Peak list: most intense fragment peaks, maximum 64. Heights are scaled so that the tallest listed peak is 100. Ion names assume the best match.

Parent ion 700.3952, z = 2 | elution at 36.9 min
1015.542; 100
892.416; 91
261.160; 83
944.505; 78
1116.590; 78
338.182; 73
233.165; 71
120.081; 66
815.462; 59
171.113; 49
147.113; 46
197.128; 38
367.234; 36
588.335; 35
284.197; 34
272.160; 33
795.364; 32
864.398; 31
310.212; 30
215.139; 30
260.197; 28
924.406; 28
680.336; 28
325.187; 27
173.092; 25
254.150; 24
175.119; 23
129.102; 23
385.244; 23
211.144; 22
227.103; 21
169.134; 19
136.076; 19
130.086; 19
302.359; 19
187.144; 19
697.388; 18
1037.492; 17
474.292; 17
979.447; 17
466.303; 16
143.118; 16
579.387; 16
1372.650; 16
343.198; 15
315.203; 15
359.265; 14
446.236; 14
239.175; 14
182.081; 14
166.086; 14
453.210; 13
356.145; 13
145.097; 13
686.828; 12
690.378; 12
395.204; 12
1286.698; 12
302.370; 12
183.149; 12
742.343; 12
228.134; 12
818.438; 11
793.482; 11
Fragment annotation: 147.113: y1; 260.197: y2; 359.265: y3; 474.292: y4; 588.335: y5; 815.462: y7; 944.505: y8; 1015.542: y9; 1116.590: y10; 1286.698: y12; 171.113: b2; 284.197: b3; 385.244: b4; 129.102: y1-H2O; 130.086: y1-NH3; 367.234: b4-H2O; 143.118: a2; 254.150: int(GLT-H2O); 272.160: int(GLT); 343.198: int(GLTA)
Best hit: LGLTAQ(+0.98)NLNDVIK
Match confidence: confident, 99%
Precursor error: +2.9 ppm | Share of listed intensity explained: 40% | Bonds covered: 11 of 12 | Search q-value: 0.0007 | Observed mass: 1398.776 Da | Order not shown by the fragments: N7-L8

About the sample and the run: Sampled organism(s): Legionella pneumophila. Peptides were generated by digestion with trypsin. Which instrument and fragmentation? Q Exactive and HCD.